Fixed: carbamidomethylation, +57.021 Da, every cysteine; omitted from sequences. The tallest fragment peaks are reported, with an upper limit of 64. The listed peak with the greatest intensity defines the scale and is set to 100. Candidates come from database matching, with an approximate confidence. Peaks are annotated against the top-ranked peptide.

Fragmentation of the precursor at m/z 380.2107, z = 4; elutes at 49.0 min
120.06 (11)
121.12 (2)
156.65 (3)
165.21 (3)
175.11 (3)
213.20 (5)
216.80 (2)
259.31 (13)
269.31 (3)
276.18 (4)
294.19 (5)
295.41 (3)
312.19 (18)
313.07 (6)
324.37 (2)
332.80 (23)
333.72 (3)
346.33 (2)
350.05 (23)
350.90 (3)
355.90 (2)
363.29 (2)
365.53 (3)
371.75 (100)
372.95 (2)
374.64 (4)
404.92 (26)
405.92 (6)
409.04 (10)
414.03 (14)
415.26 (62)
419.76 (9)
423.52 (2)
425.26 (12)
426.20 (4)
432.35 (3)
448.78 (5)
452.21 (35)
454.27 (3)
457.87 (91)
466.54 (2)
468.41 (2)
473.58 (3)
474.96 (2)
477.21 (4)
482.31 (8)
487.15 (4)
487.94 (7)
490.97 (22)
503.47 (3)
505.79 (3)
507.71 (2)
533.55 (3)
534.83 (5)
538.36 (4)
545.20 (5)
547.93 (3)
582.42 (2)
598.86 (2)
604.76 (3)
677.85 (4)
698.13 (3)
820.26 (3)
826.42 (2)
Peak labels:
175.11 → y1
312.19 → y2
425.26 → y3
538.36 → y4
350.05 → y5 2+
826.42 → y6
414.03 → y6 2+
457.87 → y10 3+
276.18 → b2
432.35 → b3
545.20 → b4
490.97 → b7 2+
415.26 → y9 3+ or b3-NH3
120.06 → F immonium
426.20 → y3 M+1
Peptide call: FQRLFQCLLHR - firm, 99%
Formula: C69H108N22O15S
From protein: X-ray repair cross-complementing protein 5 (XRCC5, P13010)
Protein positions: 487-497
Species: Homo sapiens
Observed mass: 1516.814 Da
Order not shown by the fragments: none

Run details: The sample derives from Homo sapiens. The proteins had been digested by trypsin. The instrument used was LTQ Orbitrap Velos. Fragment masses are of low resolution, good to about 0.5 m/z.